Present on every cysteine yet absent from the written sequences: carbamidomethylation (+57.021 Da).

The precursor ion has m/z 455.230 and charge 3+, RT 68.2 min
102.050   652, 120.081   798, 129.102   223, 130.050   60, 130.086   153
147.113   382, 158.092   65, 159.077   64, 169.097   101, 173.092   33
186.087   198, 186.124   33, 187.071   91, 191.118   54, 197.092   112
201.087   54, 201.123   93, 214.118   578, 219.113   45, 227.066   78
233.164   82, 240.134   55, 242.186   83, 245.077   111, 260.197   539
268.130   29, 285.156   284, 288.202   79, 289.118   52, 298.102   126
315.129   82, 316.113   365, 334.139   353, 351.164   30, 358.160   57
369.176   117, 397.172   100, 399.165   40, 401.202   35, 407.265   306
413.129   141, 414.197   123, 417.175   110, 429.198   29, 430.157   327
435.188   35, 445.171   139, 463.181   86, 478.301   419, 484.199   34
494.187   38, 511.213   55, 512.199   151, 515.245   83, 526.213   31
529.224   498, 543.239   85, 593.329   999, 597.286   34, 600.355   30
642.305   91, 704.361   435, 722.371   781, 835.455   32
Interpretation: VNAEDIEDAFLK (99%)
Formula: C60H94N14O22
Theoretical neutral mass: 1362.6667 Da
Share of listed intensity explained: 81%
Cleavages seen: 10 of 11
Protein: Lccl domain-containing protein (SMACR_05177, A0A8S8ZSJ7)
Precursor neutral mass: 1362.668 Da
Assignments:
ion	m/z
Imm-F	120.081
y1-H2O	129.102
y1-NH3	130.086
y1	147.113
internal NA-CO	158.092
internal DA-CO	159.077
internal AE-CO	173.092
internal NA	186.087
a2	186.124
internal DA	187.071
internal AF-CO	191.118
b2-NH3	197.092
internal AE	201.087
b2	214.118
internal AF	219.113
internal ED-H2O	227.066
y2-H2O	242.186
internal ED	245.077
y2	260.197
b3-NH3	268.130
b3	285.156
internal AED-H2O	298.102
internal NAE	315.129
internal AED	316.113
internal DAF	334.139
internal EDI	358.160
b4-NH3	397.172
y3	407.265
b4	414.197
internal AEDI	429.198
internal NAED	430.157
internal EDAF	463.181
y4	478.301
b5-H2O	511.213
b5-NH3	512.199
b5	529.224
y5	593.329
b6	642.305
y6-H2O	704.361
y6	722.371
y7	835.455

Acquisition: The sample comes from Sordaria macrospora. Sample conditions: strain: R19027 (wild type); genotype: wild type; genome: PRJNA391581; material: mycelium; time: 7 days; medium: BMM liquid medium; method: trypsin digestion, pH 8. The digest was prepared with trypsin.